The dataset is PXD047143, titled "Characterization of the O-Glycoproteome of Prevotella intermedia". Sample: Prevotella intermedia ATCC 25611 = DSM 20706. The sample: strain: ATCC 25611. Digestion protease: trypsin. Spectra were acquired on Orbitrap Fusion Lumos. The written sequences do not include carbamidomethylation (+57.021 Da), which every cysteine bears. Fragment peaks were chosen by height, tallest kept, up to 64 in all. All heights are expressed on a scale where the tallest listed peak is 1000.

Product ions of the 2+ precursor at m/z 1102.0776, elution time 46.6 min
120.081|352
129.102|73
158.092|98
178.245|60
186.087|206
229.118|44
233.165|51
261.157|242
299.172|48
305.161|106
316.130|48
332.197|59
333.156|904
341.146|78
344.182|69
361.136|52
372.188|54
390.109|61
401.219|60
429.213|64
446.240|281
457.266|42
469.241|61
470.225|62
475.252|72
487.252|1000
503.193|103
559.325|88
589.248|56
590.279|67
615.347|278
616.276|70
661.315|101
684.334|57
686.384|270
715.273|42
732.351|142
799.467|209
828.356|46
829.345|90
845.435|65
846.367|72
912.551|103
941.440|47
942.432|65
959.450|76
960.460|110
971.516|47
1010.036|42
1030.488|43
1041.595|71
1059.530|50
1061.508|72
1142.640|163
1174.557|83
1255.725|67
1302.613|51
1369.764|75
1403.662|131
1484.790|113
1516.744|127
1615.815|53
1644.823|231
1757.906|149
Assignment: NAFLLCDNLTEIIAKPENK (high)
Mods: only the fixed ones; Calculated monoisotopic mass: 2202.1355 Da; Mass error: +2.4 ppm; Explained intensity: 73%; Precursor neutral mass: 2202.141 Da
Peak annotations:
120.081|352 (F immonium)
129.102|73 (y1-H2O)
158.092|98 (a2)
178.245|60 (?)
186.087|206 (b2)
229.118|44 (?)
233.165|51 (?)
261.157|242 (y2)
299.172|48 (?)
305.161|106 (a3)
316.130|48 (b3-NH3)
332.197|59 (int(AFL))
333.156|904 (b3)
341.146|78 (int(PEN))
344.182|69 (int(LTE))
361.136|52 (?)
372.188|54 (y3-H2O)
390.109|61 (int(CDN))
401.219|60 (?)
429.213|64 (b4-NH3)
446.240|281 (b4)
457.266|42 (int(LTEI))
469.241|61 (y4-H2O)
470.225|62 (y4-NH3)
475.252|72 (?)
487.252|1000 (y4)
503.193|103 (int(LCDN))
559.325|88 (b5)
589.248|56 (?)
590.279|67 (?)
615.347|278 (y5)
616.276|70 (?)
661.315|101 (?)
684.334|57 (?)
686.384|270 (y6)
715.273|42 (?)
732.351|142 (?)
799.467|209 (y7)
828.356|46 (?)
829.345|90 (?)
845.435|65 (?)
846.367|72 (?)
912.551|103 (y8)
941.440|47 (?)
942.432|65 (?)
959.450|76 (?)
960.460|110 (?)
971.516|47 (?)
1010.036|42 (?)
1030.488|43 (?)
1041.595|71 (y9)
1059.530|50 (?)
1061.508|72 (b9)
1142.640|163 (y10)
1174.557|83 (?)
1255.725|67 (y11)
1302.613|51 (?)
1369.764|75 (y12)
1403.662|131 (?)
1484.790|113 (y13)
1516.744|127 (?)
1615.815|53 (?)
1644.823|231 (y14)
1757.906|149 (y15)